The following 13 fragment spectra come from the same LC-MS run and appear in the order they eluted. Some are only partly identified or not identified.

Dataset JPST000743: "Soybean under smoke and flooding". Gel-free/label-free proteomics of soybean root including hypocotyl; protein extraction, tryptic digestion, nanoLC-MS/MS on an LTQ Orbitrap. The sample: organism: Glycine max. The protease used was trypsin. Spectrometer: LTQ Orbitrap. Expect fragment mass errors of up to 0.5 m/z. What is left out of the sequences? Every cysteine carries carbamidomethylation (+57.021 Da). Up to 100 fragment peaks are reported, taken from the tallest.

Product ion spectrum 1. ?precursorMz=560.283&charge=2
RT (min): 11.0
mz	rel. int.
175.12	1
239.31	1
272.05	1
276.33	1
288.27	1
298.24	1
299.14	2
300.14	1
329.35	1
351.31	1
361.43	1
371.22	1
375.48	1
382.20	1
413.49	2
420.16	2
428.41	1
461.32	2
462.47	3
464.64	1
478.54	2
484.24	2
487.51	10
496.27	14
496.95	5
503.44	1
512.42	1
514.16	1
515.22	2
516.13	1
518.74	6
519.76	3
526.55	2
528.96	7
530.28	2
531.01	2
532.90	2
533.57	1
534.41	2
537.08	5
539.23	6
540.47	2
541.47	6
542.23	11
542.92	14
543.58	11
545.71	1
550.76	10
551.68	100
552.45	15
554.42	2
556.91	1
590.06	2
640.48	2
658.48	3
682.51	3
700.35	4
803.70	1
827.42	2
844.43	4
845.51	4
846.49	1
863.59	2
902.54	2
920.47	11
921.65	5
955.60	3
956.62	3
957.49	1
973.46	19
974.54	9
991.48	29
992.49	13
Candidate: KAGYHTWEK
ID confidence: very strong
Next best: none close
Peak assignments: {"b(4)": 420.16, "b(8)++ or y(8)-H2O++": 487.51, "y(8)++": 496.27, "b(5)-H2O": 539.23, "prec-H2O++": 551.68, "b(6)": 658.48, "y(5)": 700.35, "b(7)": 844.43, "y(7)": 920.47, "y(7) isotope": 921.65, "b(8)-H2O": 955.60, "b(8)": 973.46, "b(8) isotope": 974.54, "y(8)": 991.48, "y(8) isotope": 992.49}

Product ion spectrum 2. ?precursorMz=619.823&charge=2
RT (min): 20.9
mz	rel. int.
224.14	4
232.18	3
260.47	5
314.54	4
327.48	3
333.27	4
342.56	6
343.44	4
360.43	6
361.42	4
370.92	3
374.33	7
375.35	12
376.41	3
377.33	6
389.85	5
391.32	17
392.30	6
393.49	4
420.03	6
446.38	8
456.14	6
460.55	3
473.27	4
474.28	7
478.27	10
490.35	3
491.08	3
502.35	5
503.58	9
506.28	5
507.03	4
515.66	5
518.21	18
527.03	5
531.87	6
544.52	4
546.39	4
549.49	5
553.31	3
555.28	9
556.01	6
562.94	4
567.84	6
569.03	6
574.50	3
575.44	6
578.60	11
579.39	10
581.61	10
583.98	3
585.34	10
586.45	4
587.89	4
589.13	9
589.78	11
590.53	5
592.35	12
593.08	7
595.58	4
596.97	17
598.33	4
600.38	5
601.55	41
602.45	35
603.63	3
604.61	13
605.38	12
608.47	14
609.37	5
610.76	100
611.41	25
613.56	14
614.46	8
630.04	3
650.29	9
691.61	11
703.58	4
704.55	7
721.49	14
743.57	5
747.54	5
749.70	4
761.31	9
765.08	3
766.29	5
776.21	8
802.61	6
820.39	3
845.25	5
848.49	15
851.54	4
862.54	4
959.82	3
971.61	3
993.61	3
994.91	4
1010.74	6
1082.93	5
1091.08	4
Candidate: LAAYVAATSESR
ID confidence: very strong
Next best: none close
Peak assignments: {"y(3) or a(4)": 391.32, "y(4)": 478.27, "a(5)": 490.35, "b(5)": 518.21, "b(6)": 589.13, "prec-H2O++": 610.76, "y(6)": 650.29, "y(7)": 721.49, "b(8)": 761.31, "b(9)": 848.49}

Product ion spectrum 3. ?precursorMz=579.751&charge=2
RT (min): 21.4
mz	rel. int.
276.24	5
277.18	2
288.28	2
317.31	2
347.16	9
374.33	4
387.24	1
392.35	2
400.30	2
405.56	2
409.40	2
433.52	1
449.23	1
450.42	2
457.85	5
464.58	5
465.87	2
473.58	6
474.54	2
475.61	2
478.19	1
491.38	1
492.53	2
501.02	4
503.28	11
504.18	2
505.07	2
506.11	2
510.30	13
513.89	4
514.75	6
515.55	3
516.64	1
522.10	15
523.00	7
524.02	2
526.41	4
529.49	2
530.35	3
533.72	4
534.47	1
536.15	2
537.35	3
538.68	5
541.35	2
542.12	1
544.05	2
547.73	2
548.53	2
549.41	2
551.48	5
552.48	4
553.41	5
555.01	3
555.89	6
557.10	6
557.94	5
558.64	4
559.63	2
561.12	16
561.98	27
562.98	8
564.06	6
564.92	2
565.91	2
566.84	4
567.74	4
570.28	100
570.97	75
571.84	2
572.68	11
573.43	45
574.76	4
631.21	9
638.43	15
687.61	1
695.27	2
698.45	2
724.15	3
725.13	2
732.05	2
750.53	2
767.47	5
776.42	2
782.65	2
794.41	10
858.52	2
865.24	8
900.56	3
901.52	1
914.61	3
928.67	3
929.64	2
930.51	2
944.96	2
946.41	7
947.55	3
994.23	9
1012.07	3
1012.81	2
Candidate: EDFEQYAEK
ID confidence: very strong
Next best: none close
Peak assignments: {"y(2)": 276.24, "y(3)": 347.16, "b(4)-H2O": 503.28, "b(4)-H2O isotope": 504.18, "y(4)": 510.30, "prec-H2O++": 570.28, "b(5)-H2O": 631.21, "y(5)": 638.43, "y(6)": 767.47, "b(6)-H2O": 794.41, "b(8)-H2O": 994.23}

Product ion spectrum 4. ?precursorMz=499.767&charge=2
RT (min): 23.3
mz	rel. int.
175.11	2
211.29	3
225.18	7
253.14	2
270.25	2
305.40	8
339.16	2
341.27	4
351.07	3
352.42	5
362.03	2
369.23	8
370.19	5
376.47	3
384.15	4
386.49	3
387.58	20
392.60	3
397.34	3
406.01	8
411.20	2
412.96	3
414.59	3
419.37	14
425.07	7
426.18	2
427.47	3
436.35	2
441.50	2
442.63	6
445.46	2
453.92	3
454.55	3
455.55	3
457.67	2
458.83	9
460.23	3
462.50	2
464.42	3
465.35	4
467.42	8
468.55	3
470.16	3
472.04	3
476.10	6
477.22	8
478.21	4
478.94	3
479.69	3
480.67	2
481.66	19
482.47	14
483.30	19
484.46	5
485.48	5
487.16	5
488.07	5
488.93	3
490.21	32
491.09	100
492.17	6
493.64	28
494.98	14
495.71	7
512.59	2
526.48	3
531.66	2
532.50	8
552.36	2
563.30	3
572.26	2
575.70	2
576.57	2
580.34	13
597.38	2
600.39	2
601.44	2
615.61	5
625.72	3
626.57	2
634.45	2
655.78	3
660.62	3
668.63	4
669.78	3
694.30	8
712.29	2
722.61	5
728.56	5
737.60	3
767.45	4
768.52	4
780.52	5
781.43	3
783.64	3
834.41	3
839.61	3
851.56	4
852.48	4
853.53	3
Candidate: [Gln->pyro-Glu]-QINQLNSAK
ID confidence: very strong
Next best: none close
Peak assignments: {"b(2)": 225.18, "y(3)": 305.40, "y(4)": 419.37, "b(4)": 467.42, "b(4) isotope": 468.55, "prec-H2O++": 491.09, "y(5)": 532.50, "b(5)": 580.34, "b(6)": 694.30}

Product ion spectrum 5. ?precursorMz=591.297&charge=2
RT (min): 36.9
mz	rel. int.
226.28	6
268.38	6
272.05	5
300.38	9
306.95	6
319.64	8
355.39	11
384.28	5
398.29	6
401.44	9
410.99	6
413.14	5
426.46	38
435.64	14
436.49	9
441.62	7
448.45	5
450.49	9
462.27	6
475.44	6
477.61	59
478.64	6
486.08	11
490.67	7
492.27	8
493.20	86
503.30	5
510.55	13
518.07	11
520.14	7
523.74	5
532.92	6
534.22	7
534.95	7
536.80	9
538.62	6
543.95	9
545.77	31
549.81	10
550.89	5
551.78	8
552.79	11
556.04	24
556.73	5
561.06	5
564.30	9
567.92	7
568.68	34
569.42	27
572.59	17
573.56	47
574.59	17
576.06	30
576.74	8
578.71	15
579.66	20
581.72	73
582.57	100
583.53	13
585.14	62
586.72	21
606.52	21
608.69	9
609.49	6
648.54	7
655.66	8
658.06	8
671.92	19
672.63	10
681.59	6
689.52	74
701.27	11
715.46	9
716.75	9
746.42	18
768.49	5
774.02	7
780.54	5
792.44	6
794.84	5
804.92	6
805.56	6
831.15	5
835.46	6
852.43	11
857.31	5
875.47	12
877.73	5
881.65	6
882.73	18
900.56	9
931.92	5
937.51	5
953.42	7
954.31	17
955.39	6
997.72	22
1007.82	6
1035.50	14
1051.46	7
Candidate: ALDYLLGECK
ID confidence: very strong
Next best: none close
Peak assignments: {"b(3)": 300.38, "y(4)": 493.20, "y(9)++": 556.04, "prec-H2O++": 582.57, "y(5)": 606.52, "b(6)": 689.52, "b(7)": 746.42, "b(8)": 875.47, "y(7)": 882.73, "y(8)": 997.72, "b(9)": 1035.50}

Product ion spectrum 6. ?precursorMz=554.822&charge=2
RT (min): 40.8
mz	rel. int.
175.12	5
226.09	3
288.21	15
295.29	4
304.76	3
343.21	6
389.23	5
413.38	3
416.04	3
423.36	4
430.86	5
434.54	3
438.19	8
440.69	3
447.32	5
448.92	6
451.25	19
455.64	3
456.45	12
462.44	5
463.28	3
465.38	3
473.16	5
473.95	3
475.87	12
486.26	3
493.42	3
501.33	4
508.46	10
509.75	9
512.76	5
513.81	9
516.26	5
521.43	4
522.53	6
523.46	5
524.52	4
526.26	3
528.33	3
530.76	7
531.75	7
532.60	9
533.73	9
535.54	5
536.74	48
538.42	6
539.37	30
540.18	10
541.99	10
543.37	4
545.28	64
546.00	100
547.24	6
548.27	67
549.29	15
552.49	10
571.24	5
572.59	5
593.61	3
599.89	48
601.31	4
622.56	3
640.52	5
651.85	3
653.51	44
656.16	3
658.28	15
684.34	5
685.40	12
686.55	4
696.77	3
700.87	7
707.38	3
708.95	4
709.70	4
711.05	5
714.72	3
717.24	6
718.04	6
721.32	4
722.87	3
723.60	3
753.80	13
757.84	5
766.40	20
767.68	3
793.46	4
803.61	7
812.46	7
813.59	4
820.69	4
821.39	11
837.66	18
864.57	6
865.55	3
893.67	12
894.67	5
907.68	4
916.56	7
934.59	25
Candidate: GTIALTTYLR
ID confidence: very strong
Next best: none close
Peak assignments: {"y(1)": 175.12, "y(2)": 288.21, "b(4)": 343.21, "y(3)": 451.25, "b(5)": 456.45, "y(8)++": 475.87, "b(6)-H2O": 539.37, "b(6)-H2O isotope": 540.18, "prec-H2O++": 546.00, "y(4)": 552.49, "y(5)": 653.51, "b(7)": 658.28, "y(6)": 766.40, "b(8)": 821.39, "y(7)": 837.66, "b(9)-H2O": 916.56, "b(9)": 934.59}

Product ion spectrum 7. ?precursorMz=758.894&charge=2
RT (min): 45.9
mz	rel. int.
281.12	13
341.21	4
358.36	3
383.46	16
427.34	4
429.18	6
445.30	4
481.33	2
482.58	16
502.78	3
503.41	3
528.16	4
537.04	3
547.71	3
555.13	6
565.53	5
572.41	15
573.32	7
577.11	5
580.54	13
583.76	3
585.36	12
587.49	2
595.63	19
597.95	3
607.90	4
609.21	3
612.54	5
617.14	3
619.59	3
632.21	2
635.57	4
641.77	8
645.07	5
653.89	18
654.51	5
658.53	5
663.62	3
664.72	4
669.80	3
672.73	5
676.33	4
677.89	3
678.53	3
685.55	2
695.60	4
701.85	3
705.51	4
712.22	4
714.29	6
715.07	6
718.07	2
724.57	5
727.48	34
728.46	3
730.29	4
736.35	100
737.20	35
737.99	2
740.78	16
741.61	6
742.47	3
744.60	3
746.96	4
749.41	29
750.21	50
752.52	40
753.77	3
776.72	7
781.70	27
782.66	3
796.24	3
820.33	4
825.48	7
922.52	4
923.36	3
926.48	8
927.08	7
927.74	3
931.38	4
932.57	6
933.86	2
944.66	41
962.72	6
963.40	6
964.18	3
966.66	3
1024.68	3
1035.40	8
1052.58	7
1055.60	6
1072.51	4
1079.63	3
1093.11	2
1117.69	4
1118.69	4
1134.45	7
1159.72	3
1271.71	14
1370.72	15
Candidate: [Gln->pyro-Glu]-QVFSQYGELVHVK
ID confidence: very strong
Next best: none close
Peak assignments: {"b(3)-NH3": 341.21, "b(3)": 358.36, "y(3)": 383.46, "b(4)-H2O": 427.34, "b(4)": 445.30, "y(4)": 482.58, "y(10)++": 580.54, "y(5)": 595.63, "y(11)++": 653.89, "y(6)": 724.57, "b(6)": 736.35, "b(6) isotope": 737.20, "prec-H2O++": 750.21, "y(7)": 781.70, "y(7) isotope": 782.66, "b(8)": 922.52, "b(8) isotope": 923.36, "y(8)-H2O": 926.48, "y(8)": 944.66, "b(9)": 1035.40, "b(10)-NH3": 1117.69, "y(10)": 1159.72, "b(11)": 1271.71, "b(12)": 1370.72}

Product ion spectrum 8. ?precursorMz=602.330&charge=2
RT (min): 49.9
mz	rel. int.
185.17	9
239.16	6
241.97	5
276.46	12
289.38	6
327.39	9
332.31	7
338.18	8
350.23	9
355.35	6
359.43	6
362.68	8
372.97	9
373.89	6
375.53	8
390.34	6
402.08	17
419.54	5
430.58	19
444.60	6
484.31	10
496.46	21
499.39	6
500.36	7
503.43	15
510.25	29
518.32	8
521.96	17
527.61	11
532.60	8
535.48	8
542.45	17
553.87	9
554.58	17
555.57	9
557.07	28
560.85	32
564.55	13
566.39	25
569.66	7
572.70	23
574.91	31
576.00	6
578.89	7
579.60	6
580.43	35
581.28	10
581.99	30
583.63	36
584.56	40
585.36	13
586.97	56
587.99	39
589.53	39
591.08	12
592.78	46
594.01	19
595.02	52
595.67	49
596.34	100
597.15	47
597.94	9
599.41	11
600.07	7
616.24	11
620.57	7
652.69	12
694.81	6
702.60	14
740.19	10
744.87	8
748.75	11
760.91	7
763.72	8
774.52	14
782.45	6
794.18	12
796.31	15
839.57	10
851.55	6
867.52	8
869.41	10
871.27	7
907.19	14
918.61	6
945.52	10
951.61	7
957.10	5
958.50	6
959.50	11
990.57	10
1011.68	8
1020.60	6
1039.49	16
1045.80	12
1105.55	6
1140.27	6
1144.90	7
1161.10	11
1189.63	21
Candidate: NVLNFWPSVK
ID confidence: strong
Next best: none close
Peak assignments: {"b(3)": 327.39, "y(5)": 616.24, "b(6)": 774.52, "b(7)": 871.27, "b(8)": 958.50, "y(8)": 990.57, "b(9)-H2O": 1039.49}

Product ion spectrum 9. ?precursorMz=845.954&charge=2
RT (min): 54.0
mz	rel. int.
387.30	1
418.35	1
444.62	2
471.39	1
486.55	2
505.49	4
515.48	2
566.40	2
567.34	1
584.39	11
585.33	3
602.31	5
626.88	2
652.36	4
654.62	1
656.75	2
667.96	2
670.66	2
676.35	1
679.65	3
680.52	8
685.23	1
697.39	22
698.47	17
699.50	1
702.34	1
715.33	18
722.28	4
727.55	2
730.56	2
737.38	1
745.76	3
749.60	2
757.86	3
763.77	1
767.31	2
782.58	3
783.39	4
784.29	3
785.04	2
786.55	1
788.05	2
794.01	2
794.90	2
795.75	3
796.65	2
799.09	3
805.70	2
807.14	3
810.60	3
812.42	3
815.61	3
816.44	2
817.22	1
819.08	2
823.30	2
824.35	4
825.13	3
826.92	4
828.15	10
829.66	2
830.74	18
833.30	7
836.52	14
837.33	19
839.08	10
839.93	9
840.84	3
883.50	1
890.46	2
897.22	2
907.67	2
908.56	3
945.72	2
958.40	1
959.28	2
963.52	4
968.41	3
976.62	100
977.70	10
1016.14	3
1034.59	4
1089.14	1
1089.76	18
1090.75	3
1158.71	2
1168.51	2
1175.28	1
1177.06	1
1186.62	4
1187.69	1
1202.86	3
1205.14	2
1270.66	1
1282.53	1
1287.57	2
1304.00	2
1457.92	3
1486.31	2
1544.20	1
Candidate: EASSNLLPLNFTGLSK
ID confidence: very strong
Next best: none close
Peak assignments: {"b(6)-H2O": 584.39, "b(6)": 602.31, "y(6)": 652.36, "b(7)-H2O": 697.39, "b(7)": 715.33, "b(8)": 812.42, "b(9)-H2O": 907.67, "b(9)-NH3": 908.56, "y(9)": 976.62, "y(9) isotope": 977.70, "y(10)": 1089.76, "y(10) isotope": 1090.75, "b(11)": 1186.62, "b(11) isotope": 1187.69, "y(11)": 1202.86, "b(14)": 1457.92}

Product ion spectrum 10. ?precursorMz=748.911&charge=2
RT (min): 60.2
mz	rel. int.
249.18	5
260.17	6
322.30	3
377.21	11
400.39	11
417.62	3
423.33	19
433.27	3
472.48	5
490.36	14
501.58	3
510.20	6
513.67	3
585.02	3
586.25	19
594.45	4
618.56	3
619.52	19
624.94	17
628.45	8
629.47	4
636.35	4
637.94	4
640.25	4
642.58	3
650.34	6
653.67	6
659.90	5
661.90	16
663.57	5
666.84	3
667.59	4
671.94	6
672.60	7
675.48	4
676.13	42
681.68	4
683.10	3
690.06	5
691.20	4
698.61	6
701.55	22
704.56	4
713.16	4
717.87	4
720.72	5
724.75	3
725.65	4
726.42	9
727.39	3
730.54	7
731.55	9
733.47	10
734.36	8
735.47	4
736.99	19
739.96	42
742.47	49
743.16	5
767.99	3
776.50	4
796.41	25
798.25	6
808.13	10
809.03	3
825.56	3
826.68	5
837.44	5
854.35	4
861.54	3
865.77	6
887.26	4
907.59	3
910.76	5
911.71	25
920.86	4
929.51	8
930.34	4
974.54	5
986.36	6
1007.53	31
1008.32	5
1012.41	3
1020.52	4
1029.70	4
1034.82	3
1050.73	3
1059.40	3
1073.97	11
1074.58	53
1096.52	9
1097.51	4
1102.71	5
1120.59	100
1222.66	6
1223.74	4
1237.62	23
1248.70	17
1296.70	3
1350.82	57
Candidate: TFKLPNPLYYIQ
ID confidence: very strong
Next best: none close
Peak assignments: {"b(2)": 249.18, "y(2)": 260.17, "b(3)": 377.21, "y(3)": 423.33, "b(4)": 490.36, "y(4)": 586.25, "b(10)++": 619.52, "y(10)++": 624.94, "b(11)++": 676.13, "b(6)": 701.55, "prec-H2O++": 739.96, "y(6)": 796.41, "y(8)": 1007.53, "b(9)": 1074.58, "y(9)": 1120.59, "b(10)": 1237.62, "y(10)": 1248.70, "b(11)": 1350.82}

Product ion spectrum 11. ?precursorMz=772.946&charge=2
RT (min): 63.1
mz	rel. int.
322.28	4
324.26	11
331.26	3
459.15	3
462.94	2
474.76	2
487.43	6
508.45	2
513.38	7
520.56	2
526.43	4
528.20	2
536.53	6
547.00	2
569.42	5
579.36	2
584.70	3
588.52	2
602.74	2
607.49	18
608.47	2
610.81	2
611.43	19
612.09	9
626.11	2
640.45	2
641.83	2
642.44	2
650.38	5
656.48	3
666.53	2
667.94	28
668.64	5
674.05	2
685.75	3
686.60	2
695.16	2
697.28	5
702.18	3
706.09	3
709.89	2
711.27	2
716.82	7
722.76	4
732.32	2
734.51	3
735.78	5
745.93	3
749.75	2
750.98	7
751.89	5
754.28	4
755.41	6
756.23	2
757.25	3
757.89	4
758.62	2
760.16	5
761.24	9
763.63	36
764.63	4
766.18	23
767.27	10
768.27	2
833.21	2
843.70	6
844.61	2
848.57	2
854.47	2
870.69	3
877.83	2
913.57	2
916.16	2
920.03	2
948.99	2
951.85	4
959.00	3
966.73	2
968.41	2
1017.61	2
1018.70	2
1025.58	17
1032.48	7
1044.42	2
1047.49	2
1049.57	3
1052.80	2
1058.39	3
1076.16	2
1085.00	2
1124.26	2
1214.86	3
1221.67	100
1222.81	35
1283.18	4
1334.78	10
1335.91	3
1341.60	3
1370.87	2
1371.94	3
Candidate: IPIPVFDLYGVGVR
ID confidence: very strong
Next best: none close
Peak assignments: {"b(3)": 324.26, "y(3)": 331.26, "y(5)": 487.43, "y(11)++": 611.43, "y(6)": 650.38, "y(12)++": 667.94, "y(9)": 1025.58, "b(11)": 1214.86, "y(11)": 1221.67, "y(11) isotope": 1222.81, "y(12)": 1334.78, "y(12) isotope": 1335.91, "b(13)": 1370.87}

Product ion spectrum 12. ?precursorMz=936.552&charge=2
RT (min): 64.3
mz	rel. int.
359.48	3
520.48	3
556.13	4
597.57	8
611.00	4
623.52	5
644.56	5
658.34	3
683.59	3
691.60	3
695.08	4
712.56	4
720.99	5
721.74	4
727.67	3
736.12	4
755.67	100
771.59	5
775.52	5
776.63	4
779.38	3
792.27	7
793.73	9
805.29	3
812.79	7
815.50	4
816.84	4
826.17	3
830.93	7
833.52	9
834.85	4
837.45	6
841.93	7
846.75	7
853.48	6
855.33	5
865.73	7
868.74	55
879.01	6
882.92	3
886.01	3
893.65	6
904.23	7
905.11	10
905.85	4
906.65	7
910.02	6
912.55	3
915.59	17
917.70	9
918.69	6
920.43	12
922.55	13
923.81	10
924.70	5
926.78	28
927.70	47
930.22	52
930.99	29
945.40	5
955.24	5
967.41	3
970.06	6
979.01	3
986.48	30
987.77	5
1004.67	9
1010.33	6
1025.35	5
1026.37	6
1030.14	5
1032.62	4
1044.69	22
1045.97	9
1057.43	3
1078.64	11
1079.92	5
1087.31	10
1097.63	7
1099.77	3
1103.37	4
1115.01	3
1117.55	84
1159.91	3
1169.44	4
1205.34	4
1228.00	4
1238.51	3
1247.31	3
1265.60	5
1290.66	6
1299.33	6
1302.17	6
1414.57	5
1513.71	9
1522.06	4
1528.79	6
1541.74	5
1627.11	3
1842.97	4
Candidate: YAVVSAIAASAIPSLVLAR
ID confidence: very strong
Next best: none close
Peak assignments: {"y(3)": 359.48, "b(5)": 520.48, "y(7)": 755.67, "b(8)": 775.52, "y(8)": 868.74, "b(10)-H2O": 915.59, "y(9)-NH3": 922.55, "prec-H2O++": 927.70, "b(11)-H2O": 986.48, "b(11)": 1004.67, "y(11)": 1097.63, "b(12)-H2O": 1099.77, "b(12)": 1117.55, "b(16)": 1513.71, "y(16)-NH3": 1522.06, "b(17)": 1627.11}

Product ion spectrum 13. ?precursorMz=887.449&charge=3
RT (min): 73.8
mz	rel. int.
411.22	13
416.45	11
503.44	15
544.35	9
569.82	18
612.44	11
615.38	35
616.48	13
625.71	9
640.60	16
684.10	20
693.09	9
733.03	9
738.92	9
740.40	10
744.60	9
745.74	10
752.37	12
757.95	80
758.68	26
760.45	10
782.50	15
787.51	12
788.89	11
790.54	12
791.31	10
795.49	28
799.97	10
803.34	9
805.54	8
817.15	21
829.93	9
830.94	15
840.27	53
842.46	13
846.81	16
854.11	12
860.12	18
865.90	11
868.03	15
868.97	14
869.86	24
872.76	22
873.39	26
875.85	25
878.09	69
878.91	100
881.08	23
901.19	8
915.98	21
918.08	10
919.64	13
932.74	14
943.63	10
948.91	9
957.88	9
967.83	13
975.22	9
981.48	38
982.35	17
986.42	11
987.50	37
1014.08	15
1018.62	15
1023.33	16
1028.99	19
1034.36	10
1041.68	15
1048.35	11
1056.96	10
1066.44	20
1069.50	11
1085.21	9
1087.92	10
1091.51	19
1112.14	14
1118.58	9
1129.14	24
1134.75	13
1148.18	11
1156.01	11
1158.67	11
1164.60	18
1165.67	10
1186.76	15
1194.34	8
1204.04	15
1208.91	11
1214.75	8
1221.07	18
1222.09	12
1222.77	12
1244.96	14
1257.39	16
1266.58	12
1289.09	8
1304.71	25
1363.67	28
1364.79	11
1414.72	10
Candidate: unknown